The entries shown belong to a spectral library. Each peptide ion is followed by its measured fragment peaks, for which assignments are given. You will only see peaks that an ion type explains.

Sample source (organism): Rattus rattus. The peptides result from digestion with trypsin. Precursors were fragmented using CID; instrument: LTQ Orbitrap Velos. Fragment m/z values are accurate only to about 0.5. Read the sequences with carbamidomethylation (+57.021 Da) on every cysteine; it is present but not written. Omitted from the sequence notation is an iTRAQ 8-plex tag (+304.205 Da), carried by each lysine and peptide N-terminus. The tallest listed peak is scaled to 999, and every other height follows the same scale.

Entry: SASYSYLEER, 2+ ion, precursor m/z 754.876
304.24 999 y2
364.37 167 a1
392.33 354 b1
433.32 318 y3
445.38 184 b2-18
463.33 296 b2
529.37 165 y4-17
532.30 223 b3-18
546.28 244 y4
550.36 322 b3
695.39 293 b4-18
709.41 368 y5
710.38 166 y5+i
713.43 245 b4
782.48 342 b5-18
796.51 578 y6
797.57 243 y6+i
800.36 331 b5
945.54 422 b6-18
946.66 261 b6-18+i
959.49 545 y7
960.54 250 y7+i
963.55 370 b6
1046.50 960 y8
1047.61 428 y8+i
1076.56 385 b7
1077.68 179 b7+i
1117.54 903 y9
1118.55 469 y9+i
1334.62 421 b9
1335.72 254 b9+i
Chance of being right: 0.99

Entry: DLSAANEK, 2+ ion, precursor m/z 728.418
420.27 999 b1
421.27 66 b1+i
451.35 448 y1
505.27 89 a2
533.31 258 b2
562.33 75 y2-18
580.34 133 y2
602.36 134 b3-18
620.37 222 b3
673.51 278 b4-18
677.51 85 y3-17
691.43 263 b4
692.44 107 b4+i
694.46 165 y3
762.49 233 b5
763.41 67 b5+i
765.49 185 y4
836.52 216 y5
876.52 182 b6
877.54 92 b6+i
923.56 378 y6
924.56 107 y6+i
1005.55 330 b7
1006.59 241 b7+i
1036.68 492 y7
1037.63 177 y7+i
Chance of being right: 0.99

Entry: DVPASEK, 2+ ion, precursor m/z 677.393
420.31 999 b1
421.28 100 b1+i
451.34 184 y1
491.33 137 a2
519.30 439 b2
520.31 59 b2+i
562.46 32 y2-18
580.34 28 y2
616.37 29 b3
687.48 22 b4
738.53 30 y4
817.56 28 y5-18
835.56 826 y5
836.54 224 y5+i
885.45 34 b6-18
903.54 61 b6
904.59 37 b6+i
934.65 367 y6
935.60 130 y6+i
Chance of being right: 0.99